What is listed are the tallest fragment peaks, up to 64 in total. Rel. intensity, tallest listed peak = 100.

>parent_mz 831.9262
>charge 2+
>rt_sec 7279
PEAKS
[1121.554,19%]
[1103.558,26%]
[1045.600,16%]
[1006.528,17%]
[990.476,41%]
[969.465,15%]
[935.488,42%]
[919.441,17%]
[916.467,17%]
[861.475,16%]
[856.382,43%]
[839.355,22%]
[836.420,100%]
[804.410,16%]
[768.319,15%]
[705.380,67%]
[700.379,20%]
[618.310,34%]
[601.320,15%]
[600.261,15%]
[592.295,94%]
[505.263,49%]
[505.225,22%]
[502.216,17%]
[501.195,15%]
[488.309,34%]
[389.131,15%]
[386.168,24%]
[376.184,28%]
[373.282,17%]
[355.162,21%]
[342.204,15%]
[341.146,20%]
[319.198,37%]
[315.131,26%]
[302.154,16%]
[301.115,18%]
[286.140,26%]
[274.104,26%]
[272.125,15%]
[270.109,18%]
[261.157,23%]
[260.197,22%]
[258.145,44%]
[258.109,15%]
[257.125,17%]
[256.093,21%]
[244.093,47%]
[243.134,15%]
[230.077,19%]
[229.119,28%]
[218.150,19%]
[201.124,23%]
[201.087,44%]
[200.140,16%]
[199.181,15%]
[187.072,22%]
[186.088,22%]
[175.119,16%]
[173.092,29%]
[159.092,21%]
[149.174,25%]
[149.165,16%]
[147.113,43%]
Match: GADAAMTAIEMIN[Deamidated]LIK (90%)
Molecular formula: C71H123N17O24S2
Cleavages seen: 9 of 15
Protein match: 6,7-dimethyl-8-ribityllumazine synthase (ribH, Q8RIR4)
Position in protein: 136-151
Residues the ladder does not order: G1-D3, M6-T7, A8-I9, E10-I12
What each peak is: 147.113 -> y1; 244.093 -> b3; 260.197 -> y2; 315.131 -> b4; 373.282 -> y3; 386.168 -> b5; 488.309 -> y4; 861.475 -> y7; 1045.600 -> y9

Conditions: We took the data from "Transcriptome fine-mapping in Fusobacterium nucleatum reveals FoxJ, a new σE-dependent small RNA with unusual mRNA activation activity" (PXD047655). Sample organism: Fusobacterium nucleatum subsp. nucleatum ATCC 23726. Conditions of this sample: strain: ATCC 23726; material: cells; genome: NZ_CP028109.1. Proteins were proteolysed with trypsin. For these measurements the instrument was Orbitrap Fusion and fragmentation was done by HCD.